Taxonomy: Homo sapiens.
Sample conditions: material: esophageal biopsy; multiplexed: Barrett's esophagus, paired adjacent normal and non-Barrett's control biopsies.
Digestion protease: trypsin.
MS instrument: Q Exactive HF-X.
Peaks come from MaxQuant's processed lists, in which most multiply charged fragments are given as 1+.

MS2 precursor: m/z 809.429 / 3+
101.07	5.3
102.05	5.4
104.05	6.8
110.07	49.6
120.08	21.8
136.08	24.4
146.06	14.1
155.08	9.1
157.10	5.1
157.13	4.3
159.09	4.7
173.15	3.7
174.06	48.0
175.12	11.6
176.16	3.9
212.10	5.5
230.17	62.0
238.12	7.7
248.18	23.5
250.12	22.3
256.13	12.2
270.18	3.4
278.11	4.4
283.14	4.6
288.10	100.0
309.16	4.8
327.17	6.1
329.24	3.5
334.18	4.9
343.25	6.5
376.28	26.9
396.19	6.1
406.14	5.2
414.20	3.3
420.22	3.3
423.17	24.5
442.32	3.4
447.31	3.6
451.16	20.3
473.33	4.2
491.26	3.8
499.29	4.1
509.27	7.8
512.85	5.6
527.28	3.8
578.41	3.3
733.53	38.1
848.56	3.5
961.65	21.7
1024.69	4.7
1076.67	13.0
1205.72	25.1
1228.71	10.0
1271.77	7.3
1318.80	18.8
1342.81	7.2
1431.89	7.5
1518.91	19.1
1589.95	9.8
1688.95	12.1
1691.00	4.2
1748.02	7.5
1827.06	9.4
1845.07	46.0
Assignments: 376.28 = y1 +K[+229.1629] | 733.53 = y2 +K[+229.1629] | 848.56 = y3 +D | 961.65 = y4 +I | 1076.67 = y5 +D | 1205.72 = y6 +E | 1318.80 = y7 +I | 1431.89 = y8 +L | 1518.91 = y9 +S | 1589.95 = y10 +A | 1691.00 = y11 +T | 1748.02 = y12 +G | 1845.07 = y13 +P | 174.06 = b1 +[+42.0106]-M | 288.10 = b2 +N | 451.16 = b3 +Y | 1827.06 = y13-H2O | 146.06 = a1 | 423.17 = a3 | 155.08 = int PG | 238.12 = int PGT-H2O | 250.12 = int NY-CO | 256.13 = int PGT | 278.11 = int NY | 327.17 = int PGTA | 414.20 = int PGTAS | 527.28 = int PGTASL | 102.05 = imm E | 104.05 = imm M | 136.08 = imm Y | 230.17 = cleaved tag
Proposed peptide: [+42.0106]-MNYMPGTASLIEDIDK[+229.1629]K[+229.1629]
Confidence in the match: near certain
PTMs: acetylation on the N-terminus, a TMT 6/10/11-plex tag on K16 and a TMT 6/10/11-plex tag on K17
Molecular formula: C101[13C]8H178N22[15N]2O33S2
Theoretical neutral mass: 2425.2639 Da
Matched intensity: 71%
Bond coverage: 16 of 16
Protein match: U6 snRNA-associated Sm-like protein LSm1 (LSM1, O15116)
Location: 1-17
Species: Homo sapiens
Measured neutral mass: 2425.265 Da